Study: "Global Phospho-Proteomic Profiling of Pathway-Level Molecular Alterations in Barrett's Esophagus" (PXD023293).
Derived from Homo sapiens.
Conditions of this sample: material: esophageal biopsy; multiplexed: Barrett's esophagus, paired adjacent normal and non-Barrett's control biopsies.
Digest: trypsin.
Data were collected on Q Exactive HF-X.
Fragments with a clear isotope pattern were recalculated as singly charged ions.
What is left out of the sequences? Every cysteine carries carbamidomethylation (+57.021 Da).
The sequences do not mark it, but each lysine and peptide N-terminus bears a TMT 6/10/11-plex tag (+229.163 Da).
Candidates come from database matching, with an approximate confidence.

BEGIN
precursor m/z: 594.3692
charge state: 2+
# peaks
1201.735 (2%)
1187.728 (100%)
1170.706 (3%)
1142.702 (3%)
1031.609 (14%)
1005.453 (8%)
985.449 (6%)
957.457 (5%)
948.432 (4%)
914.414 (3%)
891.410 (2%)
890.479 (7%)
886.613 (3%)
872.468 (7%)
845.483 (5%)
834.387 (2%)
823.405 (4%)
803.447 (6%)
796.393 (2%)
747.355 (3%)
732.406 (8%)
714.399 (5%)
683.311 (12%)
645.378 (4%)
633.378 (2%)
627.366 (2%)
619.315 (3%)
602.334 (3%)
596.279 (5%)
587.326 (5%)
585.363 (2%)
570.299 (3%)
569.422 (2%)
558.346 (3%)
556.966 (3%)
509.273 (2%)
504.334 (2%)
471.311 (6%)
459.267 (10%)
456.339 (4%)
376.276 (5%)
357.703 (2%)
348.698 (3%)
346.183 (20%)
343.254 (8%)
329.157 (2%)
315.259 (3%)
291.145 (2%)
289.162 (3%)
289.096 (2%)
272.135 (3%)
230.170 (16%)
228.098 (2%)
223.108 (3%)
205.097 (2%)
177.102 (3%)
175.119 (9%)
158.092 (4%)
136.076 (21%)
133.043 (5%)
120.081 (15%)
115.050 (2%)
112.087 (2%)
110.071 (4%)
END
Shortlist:
#1 LLLGTTANR, probability 0.70
Neutral mass: 1186.724 Da
Fragment ions:
| m/z | ion |
|---|---|
| 1187.728 | precursor |
| 230.170 | tag ion |
| 175.119 | y_1 |
| 343.254 | b_1 |
| 732.406 | y_7 |
| 845.483 | y_8 |
| 158.092 | y_1-NH3 |
| 456.339 | b_2 |
| 272.135 | y_2-NH3 |
| 619.315 | y_6 |
| 315.259 | a_1 |
| 289.162 | y_2 |
| 585.363 | precursor-H2O^2+ |
| 569.422 | b_3 |
| 112.087 | imm R-NH3 |